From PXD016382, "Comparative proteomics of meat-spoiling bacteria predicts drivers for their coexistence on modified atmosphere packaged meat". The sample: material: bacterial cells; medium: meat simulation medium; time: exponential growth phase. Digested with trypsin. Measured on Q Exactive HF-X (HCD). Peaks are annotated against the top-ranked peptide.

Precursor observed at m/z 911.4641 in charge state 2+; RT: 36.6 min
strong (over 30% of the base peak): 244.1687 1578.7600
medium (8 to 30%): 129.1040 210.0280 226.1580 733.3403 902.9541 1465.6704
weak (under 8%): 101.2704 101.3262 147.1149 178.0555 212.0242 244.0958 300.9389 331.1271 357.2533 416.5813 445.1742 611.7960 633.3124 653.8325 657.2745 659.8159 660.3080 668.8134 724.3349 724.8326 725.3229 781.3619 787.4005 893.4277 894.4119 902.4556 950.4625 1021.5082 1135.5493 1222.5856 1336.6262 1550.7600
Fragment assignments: y1-H2O 129.1040, y1 147.1149, y2-H2O 226.1580, int NE 244.0958, y2 244.1687, int SNE 331.1271, y3 357.2533, int NSNE 445.1742, b11^2 611.7960, y11^2 653.8325, b12-H2O^2 659.8159, b12-NH3^2 660.3080, b12^2 668.8134, b13-H2O^2 724.3349, b13-NH3^2 724.8326, b13^2 733.3403, b14-NH3^2 781.3619, b7 787.4005, precursor-H2O^2 902.4556, precursor-NH3^2 902.9541, b8 950.4625, b9 1021.5082, b10 1135.5493, b11 1222.5856, b12 1336.6262, b13 1465.6704, a14 1550.7600, b14 1578.7600
Best match: LSTVDRDYANSNEIPK (almost certain, 99%)
Modified residues: none | Chemical formula: C77H124N22O29 | Backbone bonds with an ion: 10 of 15 | Neutral mass: 1820.914 Da | Residues whose order the peaks leave open: L1-D5, R6-D7